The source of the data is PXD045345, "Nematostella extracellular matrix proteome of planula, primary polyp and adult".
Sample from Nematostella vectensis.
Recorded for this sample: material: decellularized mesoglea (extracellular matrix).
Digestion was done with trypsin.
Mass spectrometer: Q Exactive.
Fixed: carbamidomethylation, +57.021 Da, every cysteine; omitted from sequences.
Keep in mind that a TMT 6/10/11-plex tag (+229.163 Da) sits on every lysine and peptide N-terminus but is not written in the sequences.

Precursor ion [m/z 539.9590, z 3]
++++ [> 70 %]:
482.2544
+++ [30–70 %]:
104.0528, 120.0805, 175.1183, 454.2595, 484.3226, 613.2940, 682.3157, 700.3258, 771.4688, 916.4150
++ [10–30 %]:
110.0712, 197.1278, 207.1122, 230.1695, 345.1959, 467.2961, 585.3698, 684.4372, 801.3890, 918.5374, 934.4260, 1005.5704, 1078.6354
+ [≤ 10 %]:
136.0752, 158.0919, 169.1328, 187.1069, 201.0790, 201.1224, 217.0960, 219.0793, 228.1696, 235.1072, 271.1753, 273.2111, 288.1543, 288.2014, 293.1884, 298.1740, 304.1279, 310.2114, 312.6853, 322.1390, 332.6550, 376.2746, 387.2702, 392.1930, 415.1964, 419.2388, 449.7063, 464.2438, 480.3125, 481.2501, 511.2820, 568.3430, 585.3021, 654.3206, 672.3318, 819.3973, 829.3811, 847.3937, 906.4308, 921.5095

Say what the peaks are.
b2 (482.2544), y4 (484.3226), b4 (700.3258), imm. M (104.0528), b4-H2O (682.3157), imm. F (120.0805), a2 (454.2595), y1 (175.1183), b6-H2O (916.4150), y7 (771.4688), b3 (613.2940), b1 (345.1959), y5 (585.3698), imm. H (110.0712), y6 (684.4372), y8 (918.5374), y4-NH3 (467.2961), y9 (1005.5704), PV internal (197.1278), b6 (934.4260), SF-CO internal (207.1122), tag ion (230.1695), b5 (847.3937), y2-NH3 (271.1753), PV-CO internal (169.1328), a5 (819.3973), y2 (288.2014), a4 (672.3318), y3 (387.2702), VTP internal (298.1740), y1-NH3 (158.0919), b5-H2O++ (415.1964), SFS-H2O internal (304.1279), PVL internal (310.2114), SF internal (235.1072), b2-H2O (464.2438), a6 (906.4308), a3 (585.3021), MS internal (219.0793), SV internal (187.1069), SFS internal (322.1390), y5-NH3 (568.3430), b5-H2O (829.3811), SVT internal (288.1543), SF-H2O internal (217.0960), VT internal (201.1224), y5++ (293.1884)

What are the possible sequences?
* DHMSFSVTPVLR, probability 99%

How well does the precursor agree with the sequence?
theoretical_mz=539.9589; error=+0.3 ppm.

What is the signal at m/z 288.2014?
m/z 288.2014: y2, the last 2 residues (LR), charge 1+.